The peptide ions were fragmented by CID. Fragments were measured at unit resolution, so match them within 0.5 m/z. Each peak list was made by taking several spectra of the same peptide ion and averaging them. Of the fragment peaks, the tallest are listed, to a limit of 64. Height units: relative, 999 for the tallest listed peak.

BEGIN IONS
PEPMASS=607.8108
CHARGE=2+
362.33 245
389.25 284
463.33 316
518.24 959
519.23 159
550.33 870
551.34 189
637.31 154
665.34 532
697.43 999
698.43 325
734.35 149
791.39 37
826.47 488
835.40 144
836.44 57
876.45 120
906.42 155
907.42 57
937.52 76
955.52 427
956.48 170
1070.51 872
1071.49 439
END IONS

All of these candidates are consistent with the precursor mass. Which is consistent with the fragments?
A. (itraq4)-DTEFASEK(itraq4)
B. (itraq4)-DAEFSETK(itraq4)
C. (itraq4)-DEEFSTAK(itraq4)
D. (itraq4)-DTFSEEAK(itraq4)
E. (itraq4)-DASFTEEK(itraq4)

It's C: (itraq4)-DEEFSTAK(itraq4). b and y ion matches: 2 for A, 1 for B, 9 for C, 2 for D and 1 for E.

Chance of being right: 0.99
Labelled peaks: y2 362.33, b2 389.25, y3 463.33, b3 518.24, b3 M+1 519.23, y4 550.33, y4 M+1 551.34, a4 637.31, b4 665.34, y5 697.43, y5 M+1 698.43, b5-H2O 734.35, y6 826.47, b6-H2O 835.40, b6-H2O M+1 836.44, b7-H2O 906.42, y7-H2O 937.52, y7 955.52, y7 M+1 956.48